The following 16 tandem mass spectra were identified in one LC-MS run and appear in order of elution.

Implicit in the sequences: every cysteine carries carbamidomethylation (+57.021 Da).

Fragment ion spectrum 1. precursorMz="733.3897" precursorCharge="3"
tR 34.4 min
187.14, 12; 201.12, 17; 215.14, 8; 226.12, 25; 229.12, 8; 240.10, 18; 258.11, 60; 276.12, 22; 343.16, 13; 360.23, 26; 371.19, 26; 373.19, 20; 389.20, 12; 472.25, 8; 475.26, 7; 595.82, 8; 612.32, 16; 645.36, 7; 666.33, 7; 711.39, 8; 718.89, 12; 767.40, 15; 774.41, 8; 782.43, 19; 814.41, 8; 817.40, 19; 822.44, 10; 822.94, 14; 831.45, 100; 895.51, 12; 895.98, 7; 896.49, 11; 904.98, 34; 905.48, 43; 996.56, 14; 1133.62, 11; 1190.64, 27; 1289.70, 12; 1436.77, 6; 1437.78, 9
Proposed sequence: SSTIFPQFVGHTIAVHDGRK with an M+1 precursor, 99%
Modified residues: none | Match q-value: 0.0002 | Organism: Pseudoramibacter alactolyticus | Precursor neutral mass: 2197.147 Da (M+1 peak)
Annotation:
360.23: y3
475.26: y4
612.32: y5
711.39: y6
782.43: y7
895.51: y8
996.56: y9
1133.62: y10
1190.64: y11
595.82: y11++
1289.70: y12
645.36: y12++
1436.77: y13
718.89: y13++
831.45: y15++
904.98: y16++
276.12: b3
389.20: b4
774.41: y14-NH3++
822.44: y15-H2O++
822.94: y15-NH3++
895.98: y16-H2O++
258.11: b3-H2O
371.19: b4-H2O
187.14: int(TI-CO)
215.14: int(TI)
226.12: int(PQ)
373.19: int(FPQ)
472.25: int(PQFV)
666.33: int(PQFVGH)
896.49: y16-H2O++ 13C
905.48: y16++ 13C

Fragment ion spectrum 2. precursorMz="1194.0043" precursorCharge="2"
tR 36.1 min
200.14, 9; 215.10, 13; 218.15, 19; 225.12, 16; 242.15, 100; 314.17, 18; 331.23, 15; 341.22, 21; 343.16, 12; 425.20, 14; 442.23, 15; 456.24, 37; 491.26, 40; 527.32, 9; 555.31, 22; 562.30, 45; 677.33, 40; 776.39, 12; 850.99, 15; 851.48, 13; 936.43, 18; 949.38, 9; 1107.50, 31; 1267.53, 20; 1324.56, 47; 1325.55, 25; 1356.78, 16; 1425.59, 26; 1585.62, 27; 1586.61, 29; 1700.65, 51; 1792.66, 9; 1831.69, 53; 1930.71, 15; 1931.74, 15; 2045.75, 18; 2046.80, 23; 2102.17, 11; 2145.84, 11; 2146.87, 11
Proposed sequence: IQVDVMDCTGCGNCVDACIAK with an M+1 precursor, 99%
Modified residues: only the fixed ones | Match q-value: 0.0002 | Organism: Pseudoramibacter alactolyticus | Precursor neutral mass: 2385.994 Da (M+1 peak)
Annotation:
218.15: y2
331.23: y3
491.26: y4
562.30: y5
677.33: y6
776.39: y7
936.43: y8
1107.50: y10
1267.53: y11
1324.56: y12
1425.59: y13
1585.62: y14
1700.65: y15
1831.69: y16
242.15: b2
341.22: b3
456.24: b4
555.31: b5
200.14: y2-H2O
225.12: b2-NH3
527.32: a5
215.10: int(VD)
314.17: int(VDV)
343.16: int(QVD)
442.23: int(QVDV)
1586.61: y14 13C

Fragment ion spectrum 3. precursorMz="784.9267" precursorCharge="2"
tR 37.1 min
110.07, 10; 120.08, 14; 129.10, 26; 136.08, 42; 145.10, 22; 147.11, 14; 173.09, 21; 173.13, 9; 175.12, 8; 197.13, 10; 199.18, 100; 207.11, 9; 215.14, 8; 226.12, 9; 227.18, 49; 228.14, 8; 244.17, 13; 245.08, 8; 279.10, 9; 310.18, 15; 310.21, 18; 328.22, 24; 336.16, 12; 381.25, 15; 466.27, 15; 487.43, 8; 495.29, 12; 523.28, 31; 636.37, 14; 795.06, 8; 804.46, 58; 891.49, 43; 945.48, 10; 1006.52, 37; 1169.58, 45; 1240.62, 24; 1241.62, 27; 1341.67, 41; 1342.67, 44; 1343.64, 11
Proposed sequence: LITAYDSPALGGVYK with an M+1 precursor, 99%
Modified residues: none | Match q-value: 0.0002 | Organism: Pseudoramibacter alactolyticus | Precursor neutral mass: 1567.839 Da (M+1 peak)
Annotation:
147.11: y1
310.18: y2
466.27: y4
523.28: y5
636.37: y6
804.46: y8
891.49: y9
1006.52: y10
1169.58: y11
1240.62: y12
1341.67: y13
227.18: b2
328.22: b3
129.10: y1-H2O
310.21: b3-H2O
381.25: b4-H2O
199.18: a2
145.10: int(TA-CO)
173.09: int(TA)
197.13: int(IT-H2O)
215.14: int(IT)
228.14: int(LGG)
279.10: int(YD)
336.16: int(TAY)
136.08: imm Y
1241.62: y12 13C
1342.67: y13 13C

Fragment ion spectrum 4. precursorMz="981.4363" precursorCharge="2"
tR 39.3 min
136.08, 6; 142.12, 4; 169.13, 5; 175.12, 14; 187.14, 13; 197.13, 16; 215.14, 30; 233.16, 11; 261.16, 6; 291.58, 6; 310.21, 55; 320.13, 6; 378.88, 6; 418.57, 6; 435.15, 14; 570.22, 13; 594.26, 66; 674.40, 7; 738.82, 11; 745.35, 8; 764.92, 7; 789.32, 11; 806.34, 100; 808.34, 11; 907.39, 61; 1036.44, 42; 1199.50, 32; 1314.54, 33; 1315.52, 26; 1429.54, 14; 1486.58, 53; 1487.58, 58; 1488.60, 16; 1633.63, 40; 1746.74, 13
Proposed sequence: LTIFGDDYETPDGTCTR with an M+1 precursor, 99%
Modified residues: only the fixed ones | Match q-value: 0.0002 | Organism: Pseudoramibacter alactolyticus | Precursor neutral mass: 1960.858 Da (M+1 peak)
Annotation:
175.12: y1
594.26: y5
806.34: y7
907.39: y8
1036.44: y9
1199.50: y10
1314.54: y11
1429.54: y12
1486.58: y13
1633.63: y14
1746.74: y15
215.14: b2
789.32: y7-NH3
197.13: b2-H2O
310.21: b3-H2O
187.14: a2
233.16: int(IF-CO)
261.16: int(IF)
435.15: int(FGDD)
136.08: imm Y
1487.58: y13 13C

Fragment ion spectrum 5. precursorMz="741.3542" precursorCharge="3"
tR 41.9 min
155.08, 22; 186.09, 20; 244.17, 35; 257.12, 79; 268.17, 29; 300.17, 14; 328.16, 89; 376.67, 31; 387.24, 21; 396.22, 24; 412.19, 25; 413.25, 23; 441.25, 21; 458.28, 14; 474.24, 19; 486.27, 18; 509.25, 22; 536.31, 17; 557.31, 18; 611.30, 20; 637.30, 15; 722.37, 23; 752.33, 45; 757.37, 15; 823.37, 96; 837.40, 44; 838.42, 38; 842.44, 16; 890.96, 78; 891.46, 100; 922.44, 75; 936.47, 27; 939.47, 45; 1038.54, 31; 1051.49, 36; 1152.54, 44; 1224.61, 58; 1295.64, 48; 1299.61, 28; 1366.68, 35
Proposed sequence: AAHSAAQDAVFTDVDADFIEK with an M+1 precursor, 99%
Modified residues: none | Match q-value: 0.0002 | Organism: Pseudoramibacter alactolyticus | Precursor neutral mass: 2221.041 Da (M+1 peak)
Annotation:
536.31: y4
722.37: y6
837.40: y7
936.47: y8
1051.49: y9
1152.54: y10
1299.61: y11
509.25: b6
637.30: b7
752.33: b8
376.67: b8++
823.37: b9
412.19: b9++
922.44: b10

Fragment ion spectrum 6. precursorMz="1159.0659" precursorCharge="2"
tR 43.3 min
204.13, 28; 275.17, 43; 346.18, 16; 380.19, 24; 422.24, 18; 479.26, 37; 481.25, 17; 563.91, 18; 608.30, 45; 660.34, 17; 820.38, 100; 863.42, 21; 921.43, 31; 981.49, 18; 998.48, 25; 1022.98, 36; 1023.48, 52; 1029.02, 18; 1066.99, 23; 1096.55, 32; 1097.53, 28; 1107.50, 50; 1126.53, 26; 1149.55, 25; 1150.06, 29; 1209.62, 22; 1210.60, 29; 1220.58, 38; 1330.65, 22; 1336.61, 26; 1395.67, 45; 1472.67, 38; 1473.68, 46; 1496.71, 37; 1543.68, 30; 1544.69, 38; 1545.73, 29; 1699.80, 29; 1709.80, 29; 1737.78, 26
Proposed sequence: IASPFTGVAHDLGETPDEGFAGK with an M+1 precursor, 99%
Modified residues: none | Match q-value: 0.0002 | Organism: Pseudoramibacter alactolyticus | Precursor neutral mass: 2316.117 Da (M+1 peak)
Annotation:
204.13: y2
275.17: y3
422.24: y4
479.26: y5
608.30: y6
820.38: y8
921.43: y9
1107.50: y11
1220.58: y12
1472.67: y14
1543.68: y15
1699.80: y17
1022.98: y20++
1096.55: b11
1209.62: b12
1395.67: b14
1496.71: b15
1149.55: parent-H2O++
1150.06: parent-NH3++
346.18: int(PFT)
1023.48: y20++ 13C
1473.68: y14 13C
1544.69: y15 13C

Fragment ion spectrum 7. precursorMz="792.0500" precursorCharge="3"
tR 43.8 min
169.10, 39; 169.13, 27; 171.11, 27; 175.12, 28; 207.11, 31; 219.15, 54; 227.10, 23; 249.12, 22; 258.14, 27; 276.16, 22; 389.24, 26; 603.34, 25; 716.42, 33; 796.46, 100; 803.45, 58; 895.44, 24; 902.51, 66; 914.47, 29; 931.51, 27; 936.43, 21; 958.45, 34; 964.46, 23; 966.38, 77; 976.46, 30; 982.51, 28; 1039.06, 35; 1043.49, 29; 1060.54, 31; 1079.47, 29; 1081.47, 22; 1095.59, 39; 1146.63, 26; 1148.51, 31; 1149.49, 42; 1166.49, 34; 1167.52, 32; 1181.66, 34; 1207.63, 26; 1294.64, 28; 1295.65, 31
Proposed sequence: ADLGNHDENISFEQSIDVLEK with an M+1 precursor, 99%
Modified residues: none | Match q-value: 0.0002 | Organism: Pseudoramibacter alactolyticus | Precursor neutral mass: 2373.128 Da (M+1 peak)
Annotation:
276.16: y2
389.24: y3
603.34: y5
716.42: y6
803.45: y7
931.51: y8
1060.54: y9
1207.63: y10
1294.64: y11
966.38: b9
1079.47: b10
1166.49: b11
258.14: y2-H2O
914.47: y8-NH3
1148.51: b11-H2O
1149.49: b11-NH3
1295.65: y11 13C

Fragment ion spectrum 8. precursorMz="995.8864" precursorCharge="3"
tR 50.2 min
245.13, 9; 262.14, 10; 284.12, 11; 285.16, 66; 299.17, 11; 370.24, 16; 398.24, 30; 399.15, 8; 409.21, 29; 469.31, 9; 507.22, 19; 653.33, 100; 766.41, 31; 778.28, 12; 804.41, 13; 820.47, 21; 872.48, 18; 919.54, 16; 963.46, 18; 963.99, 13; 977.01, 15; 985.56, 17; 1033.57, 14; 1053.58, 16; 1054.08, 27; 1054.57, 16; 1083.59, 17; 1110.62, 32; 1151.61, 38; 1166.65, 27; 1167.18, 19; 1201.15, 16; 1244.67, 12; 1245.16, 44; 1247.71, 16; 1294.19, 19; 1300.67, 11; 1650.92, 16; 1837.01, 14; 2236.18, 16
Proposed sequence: VGQIVSVHVIPRPHTEVEQILPFFDK with an M+1 precursor, 99%
Modified residues: none | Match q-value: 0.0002 | Organism: Pseudoramibacter alactolyticus | Precursor neutral mass: 2984.637 Da (M+1 peak)
Annotation:
262.14: y2
409.21: y3
653.33: y5
766.41: y6
977.01: y16++
1033.57: y17++
1151.61: y19++
1201.15: y20++
1244.67: y21++
1294.19: y22++
285.16: b3
398.24: b4
820.47: b8
919.54: b9
1053.58: b19++
1166.65: b21++
370.24: a4
245.13: int(PF)
299.17: int(GQI)
507.22: int(PFFD)
1054.08: b19++ 13C

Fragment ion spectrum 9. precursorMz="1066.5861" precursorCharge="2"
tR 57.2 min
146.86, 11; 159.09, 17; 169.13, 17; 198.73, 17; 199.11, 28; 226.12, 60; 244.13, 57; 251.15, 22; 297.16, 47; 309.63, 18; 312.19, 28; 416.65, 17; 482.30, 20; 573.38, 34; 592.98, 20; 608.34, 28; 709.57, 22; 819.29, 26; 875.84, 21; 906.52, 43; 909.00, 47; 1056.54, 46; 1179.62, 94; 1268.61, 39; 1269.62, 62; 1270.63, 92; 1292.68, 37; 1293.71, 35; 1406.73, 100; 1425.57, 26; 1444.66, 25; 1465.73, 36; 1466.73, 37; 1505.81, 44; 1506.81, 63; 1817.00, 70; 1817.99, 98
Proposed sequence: AATAPTLVNLGTDFWGQIKK with an M+1 precursor, 90%
Modified residues: none | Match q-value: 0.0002 | Organism: Pseudoramibacter alactolyticus | Precursor neutral mass: 2131.158 Da (M+1 peak)
Annotation:
573.38: y5
906.52: y7
1179.62: y10
1292.68: y11
1406.73: y12
1505.81: y13
1817.00: y16
909.00: y16++
244.13: b3
226.12: b3-H2O
297.16: b4-H2O
608.34: b7-H2O
199.11: int(PT)
312.19: int(PTL)
159.09: imm W
1506.81: y13 13C
1817.99: y16 13C

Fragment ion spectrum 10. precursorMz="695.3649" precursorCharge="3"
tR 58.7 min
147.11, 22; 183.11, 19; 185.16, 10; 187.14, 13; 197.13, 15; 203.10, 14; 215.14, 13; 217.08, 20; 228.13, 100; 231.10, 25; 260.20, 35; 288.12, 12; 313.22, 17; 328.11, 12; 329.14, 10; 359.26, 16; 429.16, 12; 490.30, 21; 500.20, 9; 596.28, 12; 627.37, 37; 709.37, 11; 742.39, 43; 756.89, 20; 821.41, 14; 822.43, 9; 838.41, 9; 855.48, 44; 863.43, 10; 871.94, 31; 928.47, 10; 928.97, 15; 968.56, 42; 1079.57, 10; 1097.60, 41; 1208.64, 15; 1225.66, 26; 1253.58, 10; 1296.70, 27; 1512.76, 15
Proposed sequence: AGVLTESEAQELIDHMVLK with an M+1 precursor, 99%
Modified residues: none | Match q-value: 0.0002 | Organism: Pseudoramibacter alactolyticus | Precursor neutral mass: 2083.073 Da (M+1 peak)
Annotation:
147.11: y1
260.20: y2
359.26: y3
490.30: y4
627.37: y5
742.39: y6
855.48: y7
968.56: y8
1097.60: y9
1225.66: y10
1296.70: y11
1512.76: y13
756.89: y13++
821.41: y14++
871.94: y15++
928.47: y16++
228.13: b3
1208.64: y10-NH3
863.43: y15-NH3++
187.14: int(LT-CO)
197.13: int(LT-H2O)
203.10: int(TE-CO)
215.14: int(LT)
217.08: int(ES)
231.10: int(TE)
288.12: int(SEA)
329.14: int(EAQ)
928.97: y16++ 13C

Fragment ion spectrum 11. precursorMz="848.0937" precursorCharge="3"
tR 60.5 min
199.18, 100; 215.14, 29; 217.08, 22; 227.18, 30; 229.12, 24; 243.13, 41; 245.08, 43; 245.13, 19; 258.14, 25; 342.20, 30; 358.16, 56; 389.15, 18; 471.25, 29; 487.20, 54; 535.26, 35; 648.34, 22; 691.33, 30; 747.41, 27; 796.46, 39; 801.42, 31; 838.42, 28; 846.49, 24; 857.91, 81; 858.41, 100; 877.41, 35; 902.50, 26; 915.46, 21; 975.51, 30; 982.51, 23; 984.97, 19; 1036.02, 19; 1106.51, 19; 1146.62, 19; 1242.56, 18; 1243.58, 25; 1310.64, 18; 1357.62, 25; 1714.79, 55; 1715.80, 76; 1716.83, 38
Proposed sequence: LLDELEIPFIDHDIWGKDDEK with an M+2 precursor, 90%
Modified residues: none | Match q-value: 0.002 | Organism: Pseudoramibacter alactolyticus | Precursor neutral mass: 2541.259 Da (M+2 peak)
Annotation:
691.33: y6
877.41: y7
1242.56: y10
1357.62: y11
1714.79: y14
857.91: y14++
227.18: b2
342.20: b3
471.25: b4
258.14: y2-H2O
199.18: a2
358.16: int(LDE)
487.20: int(DELE)
858.41: y14++ 13C
1715.80: y14 13C

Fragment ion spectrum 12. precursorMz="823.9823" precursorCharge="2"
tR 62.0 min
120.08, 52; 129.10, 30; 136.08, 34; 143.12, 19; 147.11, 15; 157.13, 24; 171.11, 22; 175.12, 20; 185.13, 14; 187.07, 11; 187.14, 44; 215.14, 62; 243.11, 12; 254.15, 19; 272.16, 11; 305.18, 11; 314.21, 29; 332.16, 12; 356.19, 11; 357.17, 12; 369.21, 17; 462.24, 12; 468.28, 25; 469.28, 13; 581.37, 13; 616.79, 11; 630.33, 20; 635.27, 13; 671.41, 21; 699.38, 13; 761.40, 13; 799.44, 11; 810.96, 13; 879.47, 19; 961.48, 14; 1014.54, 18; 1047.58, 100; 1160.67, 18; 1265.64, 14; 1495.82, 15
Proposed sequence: TLVATLPAYLNALTGK with an M+1 precursor, 90%
Modified residues: none | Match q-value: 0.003 | Organism: Pseudoramibacter alactolyticus | Precursor neutral mass: 1645.950 Da (M+1 peak)
Annotation:
147.11: y1
305.18: y3
1047.58: y10
1160.67: y11
215.14: b2
314.21: b3
129.10: y1-H2O
468.28: b5-H2O
581.37: b6-H2O
187.14: a2
143.12: int(VA-CO)
157.13: int(AL-CO)
171.11: int(VA)
185.13: int(AL)
254.15: int(VAT-H2O)
272.16: int(VAT)
332.16: int(PAY)
462.24: int(AYLN)
630.33: int(PAYLNA)
136.08: imm Y

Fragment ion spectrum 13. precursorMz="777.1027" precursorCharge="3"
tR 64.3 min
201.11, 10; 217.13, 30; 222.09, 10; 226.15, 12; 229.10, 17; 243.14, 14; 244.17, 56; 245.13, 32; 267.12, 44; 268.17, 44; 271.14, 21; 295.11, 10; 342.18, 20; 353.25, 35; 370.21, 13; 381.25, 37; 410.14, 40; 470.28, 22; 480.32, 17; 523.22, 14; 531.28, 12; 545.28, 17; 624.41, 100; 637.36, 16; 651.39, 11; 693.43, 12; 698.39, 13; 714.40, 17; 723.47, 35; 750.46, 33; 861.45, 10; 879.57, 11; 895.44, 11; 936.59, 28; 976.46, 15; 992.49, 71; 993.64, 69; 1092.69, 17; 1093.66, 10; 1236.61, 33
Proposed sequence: MYDLKPMLPFVGGGVVPGLIPK with an M+1 precursor, 99%
Modified residues: none | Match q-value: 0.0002 | Organism: Pseudoramibacter alactolyticus | Precursor neutral mass: 2328.286 Da (M+1 peak)
Annotation:
244.17: y2
624.41: y6
723.47: y7
879.57: y9
936.59: y10
1092.69: y12
295.11: b2
410.14: b3
523.22: b4
992.49: b8
545.28: b9++
1236.61: b10
226.15: y2-H2O
267.12: a2
201.11: int(PM-CO)
217.13: int(PF-CO)
229.10: int(PM)
245.13: int(PF)
268.17: int(PGL)
271.14: int(VGGG)
381.25: int(PGLI)
470.28: int(LKPM)

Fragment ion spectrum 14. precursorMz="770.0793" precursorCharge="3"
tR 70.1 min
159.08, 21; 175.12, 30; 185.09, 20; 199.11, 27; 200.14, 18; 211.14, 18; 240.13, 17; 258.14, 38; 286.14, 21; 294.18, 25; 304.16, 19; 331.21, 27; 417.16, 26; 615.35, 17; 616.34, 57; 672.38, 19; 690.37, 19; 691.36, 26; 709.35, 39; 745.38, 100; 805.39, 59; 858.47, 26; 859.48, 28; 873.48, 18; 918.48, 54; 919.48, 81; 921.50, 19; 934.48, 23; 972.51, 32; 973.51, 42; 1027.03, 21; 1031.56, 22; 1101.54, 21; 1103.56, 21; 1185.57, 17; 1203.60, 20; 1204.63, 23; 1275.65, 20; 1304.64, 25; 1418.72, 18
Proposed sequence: SPIYFTPLIGDALIDTEAIEK with an M+2 precursor, 90%
Modified residues: none | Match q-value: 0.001 | Organism: Pseudoramibacter alactolyticus | Precursor neutral mass: 2307.216 Da (M+2 peak)
Annotation:
690.37: y6
805.39: y7
918.48: y8
1031.56: y9
185.09: b2
709.35: b6
919.48: b8
1204.63: b11
1275.65: b12
258.14: y2-H2O
286.14: int(IGD)
417.16: int(DTEA)
691.36: y6 13C

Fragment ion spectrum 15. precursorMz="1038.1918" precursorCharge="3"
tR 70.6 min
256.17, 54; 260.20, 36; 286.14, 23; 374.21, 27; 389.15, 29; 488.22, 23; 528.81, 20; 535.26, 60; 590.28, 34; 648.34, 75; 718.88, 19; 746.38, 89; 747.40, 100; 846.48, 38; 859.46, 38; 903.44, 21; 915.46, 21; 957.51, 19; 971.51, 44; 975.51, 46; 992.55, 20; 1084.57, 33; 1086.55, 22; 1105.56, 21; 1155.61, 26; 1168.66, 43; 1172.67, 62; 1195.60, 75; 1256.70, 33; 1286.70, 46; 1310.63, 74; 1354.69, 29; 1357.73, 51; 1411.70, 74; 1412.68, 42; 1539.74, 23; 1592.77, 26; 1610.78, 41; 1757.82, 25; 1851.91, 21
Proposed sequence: VGVIGAGTMGAGIAQAFAQTDGYEVVLCDIK with an M+1 precursor, 99%
Modified residues: only the fixed ones | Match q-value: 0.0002 | Organism: Pseudoramibacter alactolyticus | Precursor neutral mass: 3111.554 Da (M+1 peak)
Annotation:
260.20: y2
535.26: y4
648.34: y5
747.40: y6
374.21: y6++
846.48: y7
975.51: y8
1195.60: y10
1310.63: y11
1411.70: y12
1539.74: y13
1610.78: y14
1757.82: y15
256.17: b3
971.51: b12
1084.57: b13
1155.61: b14
1354.69: b16
957.51: y8-H2O
1592.77: y14-H2O
389.15: int(LCD)

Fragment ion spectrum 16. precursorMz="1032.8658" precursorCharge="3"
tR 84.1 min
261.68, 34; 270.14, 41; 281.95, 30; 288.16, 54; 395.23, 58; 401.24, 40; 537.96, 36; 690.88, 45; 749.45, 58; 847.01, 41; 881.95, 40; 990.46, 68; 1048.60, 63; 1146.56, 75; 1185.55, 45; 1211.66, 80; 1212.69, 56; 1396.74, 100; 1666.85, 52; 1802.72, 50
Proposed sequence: TSVINFNNPDAAVENLGQYGELLLQTFK with an M+1 precursor, 85%
Modified residues: none | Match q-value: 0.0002 | Organism: Pseudoramibacter alactolyticus | Precursor neutral mass: 3095.576 Da (M+1 peak)
Annotation:
395.23: y3
749.45: y6
1048.60: y9
1211.66: y10
1396.74: y12
288.16: b3
401.24: b4
270.14: b3-H2O

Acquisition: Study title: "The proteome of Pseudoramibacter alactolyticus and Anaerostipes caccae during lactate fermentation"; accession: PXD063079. Species in the dataset: Anaerostipes caccae and Pseudoramibacter alactolyticus. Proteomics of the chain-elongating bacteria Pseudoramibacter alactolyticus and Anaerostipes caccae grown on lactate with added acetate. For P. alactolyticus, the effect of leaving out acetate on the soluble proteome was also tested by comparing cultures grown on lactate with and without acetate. Conditions of this sample: material: cells; time: mid-exponential phase. Peptides were generated by digestion with trypsin. Precursors were fragmented using HCD; instrument: Q Exactive.